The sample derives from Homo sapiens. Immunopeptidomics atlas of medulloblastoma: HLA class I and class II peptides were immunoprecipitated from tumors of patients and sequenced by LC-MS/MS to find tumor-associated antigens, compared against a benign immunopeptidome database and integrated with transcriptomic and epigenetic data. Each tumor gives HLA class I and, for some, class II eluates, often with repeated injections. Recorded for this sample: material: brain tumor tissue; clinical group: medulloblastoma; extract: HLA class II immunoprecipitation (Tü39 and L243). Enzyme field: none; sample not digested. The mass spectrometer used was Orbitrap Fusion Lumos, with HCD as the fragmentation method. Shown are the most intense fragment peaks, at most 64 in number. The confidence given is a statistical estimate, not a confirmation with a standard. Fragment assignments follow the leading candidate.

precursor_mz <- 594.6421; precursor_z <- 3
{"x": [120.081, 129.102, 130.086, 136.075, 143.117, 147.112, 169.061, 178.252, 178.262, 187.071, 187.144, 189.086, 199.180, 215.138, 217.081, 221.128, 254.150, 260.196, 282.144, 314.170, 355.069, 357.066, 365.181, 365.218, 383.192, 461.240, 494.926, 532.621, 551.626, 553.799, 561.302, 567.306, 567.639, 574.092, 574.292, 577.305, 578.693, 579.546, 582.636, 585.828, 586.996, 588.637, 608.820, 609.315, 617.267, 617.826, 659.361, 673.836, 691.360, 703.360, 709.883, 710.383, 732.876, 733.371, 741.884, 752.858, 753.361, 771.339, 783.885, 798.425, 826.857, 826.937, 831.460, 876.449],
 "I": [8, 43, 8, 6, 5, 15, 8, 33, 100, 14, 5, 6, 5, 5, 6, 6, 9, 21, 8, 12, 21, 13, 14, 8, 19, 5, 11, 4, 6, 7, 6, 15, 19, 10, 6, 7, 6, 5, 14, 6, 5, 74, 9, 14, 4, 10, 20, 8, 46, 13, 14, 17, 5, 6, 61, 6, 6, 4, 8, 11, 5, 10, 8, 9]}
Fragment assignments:
  147.112 y1 +K
  260.196 y2 +L
  703.360 y6
  831.460 y7 +K
  553.799 y9(2+) +M(ox)K
  617.826 y10(2+) +Q
  691.360 y11(2+) +F
  741.884 y12(2+) +T
  494.926 y12(3+)
  798.425 y13(2+) +L
  532.621 y13(3+)
  826.937 y14(2+) +G
  551.626 y14(3+)
  187.071 b2 +EG
  129.102 y1-H2O
  130.086 y1-NH3
  585.828 y10-CH4SO(2+)
  608.820 y10-H2O(2+)
  609.315 y10-NH3(2+)
  659.361 y11-CH4SO(2+)
  709.883 y12-CH4SO(2+)
  732.876 y12-H2O(2+)
  733.371 y12-NH3(2+)
  169.061 b2-H2O
  282.144 b3-H2O
  383.192 b4-H2O
  752.858 b13-H2O(2+)
  588.637 parent-H2O(3+)
  187.144 LT-CO internal
  215.138 LT internal
  120.081 immonium F
  710.383 y12-CH4SO(2+)+i
  753.361 b13-H2O(2+)+i
Peptide call: EGLTFQM(ox)KKNAEELK (prob. 0.99)
Modifications: oxidation on M7 | Molecular formula: C77H128N20O26S | Calculated monoisotopic mass: 1780.9029 Da | Mass error: +0.9 ppm | Bond coverage: 10 of 14 | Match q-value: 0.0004 | Taxon: Homo sapiens | Neutral mass: 1780.904 Da | Residues the ladder does not order: M7-K8, N10-E13